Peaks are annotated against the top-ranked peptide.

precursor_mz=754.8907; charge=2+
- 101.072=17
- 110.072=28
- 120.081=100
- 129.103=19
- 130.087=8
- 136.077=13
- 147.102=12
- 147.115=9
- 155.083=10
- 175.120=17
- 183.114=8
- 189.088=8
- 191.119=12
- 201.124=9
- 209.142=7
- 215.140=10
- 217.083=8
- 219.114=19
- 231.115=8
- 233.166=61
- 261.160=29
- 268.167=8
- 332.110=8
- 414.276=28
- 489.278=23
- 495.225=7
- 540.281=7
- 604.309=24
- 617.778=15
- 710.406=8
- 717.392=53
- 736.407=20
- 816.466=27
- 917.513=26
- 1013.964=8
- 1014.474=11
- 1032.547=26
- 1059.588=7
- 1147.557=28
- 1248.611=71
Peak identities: 175.12 (y1 +R), 489.28 (y4 +NVT), 604.31 (y5 +D), 717.39 (y6 +L), 816.47 (y7 +V), 917.51 (y8 +T), 1032.55 (y9 +D), 1147.56 (y10 +D), 1248.61 (y11 +T), 261.16 (b2 +LF), 233.17 (a2), 183.11 (TV-H2O internal), 189.09 (TD-CO internal), 201.12 (TV internal), 217.08 (TD internal), 332.11 (TDD internal), 120.08 (immonium F)
Assignment: LFTDDTVLDNVTR
Estimated confidence: secure, 99%
Modifications: none; Calculated monoisotopic mass: 1507.7518 Da; Mass error: +9.9 ppm; Bond coverage: 9 of 12; Protein: LETM1 domain-containing protein YLH47, mitochondrial (YLH47, Q06493); Protein's organism: Saccharomyces cerevisiae; Neutral mass: 1507.767 Da; Stretches of unproven order: L1-F2, N10-T12

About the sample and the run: Sampled organism(s): Saccharomyces cerevisiae. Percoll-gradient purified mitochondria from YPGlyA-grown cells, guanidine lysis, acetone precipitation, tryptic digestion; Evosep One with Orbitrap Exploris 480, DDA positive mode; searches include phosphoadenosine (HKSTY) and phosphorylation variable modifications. Recorded for this sample: material: mitochondria; genotype: wild type; method: Orbitrap Exploris 480, DDA positive mode. The proteins underwent trypsin digestion. The experiment used HCD for fragmentation.